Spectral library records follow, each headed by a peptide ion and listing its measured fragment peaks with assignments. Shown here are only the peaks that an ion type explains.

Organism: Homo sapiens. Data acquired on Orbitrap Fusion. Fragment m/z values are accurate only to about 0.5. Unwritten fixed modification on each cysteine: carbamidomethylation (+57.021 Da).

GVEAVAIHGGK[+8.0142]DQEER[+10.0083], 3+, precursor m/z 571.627
157.0, 36 b2
185.1, 17 y1
286.1, 13 b3
296.1, 9 y2-H2O
314.2, 24 y2
468.6, 12 y8++
537.4, 100 y9++
593.9, 24 y10++
629.4, 34 y11++
678.9, 32 y12++
686.3, 15 y5
714.5, 28 y13++
779.0, 47 y14++
936.4, 76 y8
937.4, 33 y8 13C
1073.5, 53 y9
1074.5, 24 y9 13C
1186.6, 10 y10
1257.5, 8 y11
Estimated probability: 99%